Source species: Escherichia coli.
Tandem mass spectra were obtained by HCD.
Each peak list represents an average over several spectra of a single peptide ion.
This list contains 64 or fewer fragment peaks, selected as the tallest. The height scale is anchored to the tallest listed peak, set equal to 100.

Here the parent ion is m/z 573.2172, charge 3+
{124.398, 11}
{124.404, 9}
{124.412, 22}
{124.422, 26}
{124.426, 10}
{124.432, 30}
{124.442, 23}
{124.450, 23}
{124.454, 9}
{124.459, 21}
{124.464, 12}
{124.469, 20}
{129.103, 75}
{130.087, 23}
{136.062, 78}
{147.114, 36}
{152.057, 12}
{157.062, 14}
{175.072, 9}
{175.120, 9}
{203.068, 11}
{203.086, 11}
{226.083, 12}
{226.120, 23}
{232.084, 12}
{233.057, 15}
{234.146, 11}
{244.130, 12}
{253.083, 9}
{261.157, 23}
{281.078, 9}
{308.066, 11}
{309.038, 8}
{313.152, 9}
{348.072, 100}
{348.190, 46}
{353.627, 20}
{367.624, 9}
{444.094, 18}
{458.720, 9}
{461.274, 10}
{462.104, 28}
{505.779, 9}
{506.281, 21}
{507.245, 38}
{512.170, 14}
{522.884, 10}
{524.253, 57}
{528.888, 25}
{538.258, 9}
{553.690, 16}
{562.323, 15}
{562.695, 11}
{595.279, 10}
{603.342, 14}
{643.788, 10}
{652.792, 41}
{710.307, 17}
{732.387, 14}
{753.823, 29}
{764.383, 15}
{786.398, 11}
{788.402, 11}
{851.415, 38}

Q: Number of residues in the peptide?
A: The peptide has 15 residues.

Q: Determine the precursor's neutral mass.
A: From (m/z − 1.00728) × 3 we get 1716.630 Da.

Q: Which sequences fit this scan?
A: MS(+79.97)DDNSHSSDTISNK
Est. probability: 0.98

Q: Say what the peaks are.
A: [(129.103, "y_1-H2O"), (130.087, "y_1-NH3"), (147.114, "y_1"), (244.130, "y_2-NH3"), (261.157, "y_2"), (348.190, "y_3"), (461.274, "y_4"), (538.258, "y_10(2+)"), (562.323, "y_5"), (595.279, "y_11(2+)"), (643.788, "y_12-H2O(2+)"), (652.792, "y_12(2+)"), (710.307, "y_13(2+)"), (764.383, "y_7"), (851.415, "y_8")]

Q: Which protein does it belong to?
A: Magnesium and cobalt efflux protein CorC (corC, P0AE78), residues 1 to 15.

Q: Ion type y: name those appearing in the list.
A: y1, y2, y3, y4, y5, y7, y8, y10, y11, y12 and y13.

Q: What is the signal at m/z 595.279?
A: The peak at m/z 595.279 belongs to y_11(2+), i.e. the last 11 residues (NSHSSDTISNK), charge 2+.